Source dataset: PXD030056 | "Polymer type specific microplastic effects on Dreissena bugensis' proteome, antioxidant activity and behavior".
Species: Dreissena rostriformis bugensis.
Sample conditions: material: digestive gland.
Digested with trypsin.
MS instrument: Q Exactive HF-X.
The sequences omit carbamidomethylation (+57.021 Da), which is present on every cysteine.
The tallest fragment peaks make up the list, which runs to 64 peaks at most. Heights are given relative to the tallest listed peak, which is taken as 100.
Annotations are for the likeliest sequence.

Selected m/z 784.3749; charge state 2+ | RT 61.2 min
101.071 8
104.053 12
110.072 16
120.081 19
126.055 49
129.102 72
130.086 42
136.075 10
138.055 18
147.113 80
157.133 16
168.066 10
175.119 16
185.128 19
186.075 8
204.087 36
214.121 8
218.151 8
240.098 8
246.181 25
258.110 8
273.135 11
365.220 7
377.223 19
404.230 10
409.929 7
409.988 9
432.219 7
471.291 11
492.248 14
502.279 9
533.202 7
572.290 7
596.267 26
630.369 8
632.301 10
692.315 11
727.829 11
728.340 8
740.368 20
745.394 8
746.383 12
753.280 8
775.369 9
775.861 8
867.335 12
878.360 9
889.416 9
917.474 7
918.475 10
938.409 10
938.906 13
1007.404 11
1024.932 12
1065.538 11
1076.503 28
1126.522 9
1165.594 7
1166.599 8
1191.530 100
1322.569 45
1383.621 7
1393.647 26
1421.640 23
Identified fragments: 101.071 = Q immonium | 104.053 = M immonium | 129.102 = y1-H2O | 130.086 = y1-NH3 | 136.075 = Y immonium | 147.113 = y1 | 157.133 = a2 | 185.128 = b2 | 240.098 = int EQ-H2O | 246.181 = y2 | 258.110 = int EQ | 377.223 = y3 | 492.248 = y4 | 596.267 = b10++ | 692.315 = y11++ | 727.829 = y12++ | 775.369 = p-H2O++ | 775.861 = p-NH3++ | 1076.503 = b9 | 1126.522 = y9 | 1191.530 = b10 | 1322.569 = b11 | 1383.621 = y11 | 1393.647 = a12 | 1421.640 = b12
First choice: LAEQAERYDDMVK
Estimated confidence: 0.99
Modifications: none | Chemical formula: C66H106N18O24S | Theoretical neutral mass: 1566.7348 Da | Explained intensity: 58% | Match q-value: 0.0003 | Protein: 14-3-3 protein epsilon (DPMN_015443, A0A9D4S663) | Protein positions: 13-25 | Order not fixed by the main ion series: E3-Q4, A5-D9